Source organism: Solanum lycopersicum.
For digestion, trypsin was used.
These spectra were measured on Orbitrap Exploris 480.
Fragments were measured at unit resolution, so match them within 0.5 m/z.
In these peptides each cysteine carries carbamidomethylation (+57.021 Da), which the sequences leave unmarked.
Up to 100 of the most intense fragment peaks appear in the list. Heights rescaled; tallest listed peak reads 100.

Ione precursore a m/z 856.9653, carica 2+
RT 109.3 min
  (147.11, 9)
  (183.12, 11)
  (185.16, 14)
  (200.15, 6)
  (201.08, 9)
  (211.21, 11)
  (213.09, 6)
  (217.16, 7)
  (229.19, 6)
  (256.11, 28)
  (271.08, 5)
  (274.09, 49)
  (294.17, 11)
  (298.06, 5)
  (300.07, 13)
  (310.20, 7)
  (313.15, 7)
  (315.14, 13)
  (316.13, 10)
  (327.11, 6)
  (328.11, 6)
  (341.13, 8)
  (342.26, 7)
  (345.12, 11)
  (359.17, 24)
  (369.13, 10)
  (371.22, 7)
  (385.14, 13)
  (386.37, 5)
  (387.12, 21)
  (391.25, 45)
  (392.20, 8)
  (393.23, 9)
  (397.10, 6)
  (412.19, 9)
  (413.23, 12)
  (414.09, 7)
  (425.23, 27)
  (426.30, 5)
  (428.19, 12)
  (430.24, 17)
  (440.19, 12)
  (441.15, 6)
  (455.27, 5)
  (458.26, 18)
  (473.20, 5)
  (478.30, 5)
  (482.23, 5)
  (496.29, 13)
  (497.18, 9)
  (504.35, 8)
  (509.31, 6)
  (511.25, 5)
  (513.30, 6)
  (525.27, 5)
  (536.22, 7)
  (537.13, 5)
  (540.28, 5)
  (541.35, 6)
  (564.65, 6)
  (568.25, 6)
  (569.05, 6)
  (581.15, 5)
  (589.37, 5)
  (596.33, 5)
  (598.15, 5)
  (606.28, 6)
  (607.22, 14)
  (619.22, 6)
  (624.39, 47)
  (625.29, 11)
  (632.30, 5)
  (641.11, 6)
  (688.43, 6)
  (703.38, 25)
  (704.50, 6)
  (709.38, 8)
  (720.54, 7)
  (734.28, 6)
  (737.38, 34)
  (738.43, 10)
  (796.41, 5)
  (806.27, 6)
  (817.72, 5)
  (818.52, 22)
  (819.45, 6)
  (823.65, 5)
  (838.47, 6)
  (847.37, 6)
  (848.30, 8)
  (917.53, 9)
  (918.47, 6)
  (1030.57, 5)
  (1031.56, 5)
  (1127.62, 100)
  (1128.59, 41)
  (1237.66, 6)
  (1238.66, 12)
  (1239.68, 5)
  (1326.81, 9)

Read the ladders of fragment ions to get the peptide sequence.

Since the precursor at m/z 856.9653 has charge 2+, its neutral mass is 1711.916 Da.

Start at 19.018 (water plus a proton) and follow the y series from the C-terminus:
y1 147.11: +128.09 = K/Q
y2 294.17: +147.06 = F
y3 391.25: +97.08 = P
y4 504.35: +113.10 = L/I
y5 632.30: +127.95 = K/Q
y6 703.38: +71.08 = A
y7 818.52: +115.14 = D
y8 917.53: +99.01 = V
y9 1030.57: +113.04 = L/I
y10 1127.62: +97.05 = P
y12 1326.81: +199.19 = tentatively A + K/Q, order unknown
From the end of the y ladder to the whole peptide (MH+): 386.11 = a gap that this step does not resolve

In the b series, reading runs from the N-terminus and begins at a proton (1.007):
b? 274.09: +273.08 = tentatively C(+57.02) + L/I, or S + W, order unknown
b? 387.12: +113.03 = L/I
b? 458.26: +71.14 = A
b? 796.41: +338.15 = a gap that this step does not resolve

Joining the ladders at b 458.26 and y 1127.62: 128.05 = K/Q

From these steps alone: {273.08}LA(K/Q)PLVDA(K/Q)LPF(K/Q). Each L may be isoleucine.

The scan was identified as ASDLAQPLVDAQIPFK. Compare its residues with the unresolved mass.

273.08: ASD, 273.096 by calculation
The peptide's calculated mass is 1711.914 Da.

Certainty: 0.99
Peak identities: 147.11 [y1]; 294.17 [y2]; 391.25 [y3]; 504.35 [y4]; 632.30 [y5]; 703.38 [y6]; 818.52 [y7]; 917.53 [y8]; 1030.57 [y9]; 1127.62 [y10]; 1326.81 [y12]; 720.54 [y13^2]; 274.09 [b3]; 387.12 [b4]; 458.26 [b5]; 796.41 [b8]; 1237.66 [y11-H2O]; 1238.66 [y11-NH3]; 256.11 [b3-H2O]; 369.13 [b4-H2O]; 440.19 [b5-H2O]; 568.25 [b6-H2O]; 359.17 [a4]; 430.24 [a5]; 392.20 [y3 M+1]; 704.50 [y6 M+1]; 819.45 [y7 M+1]; 918.47 [y8 M+1]; 1128.59 [y10 M+1]; 1239.68 [y11-NH3 M+1]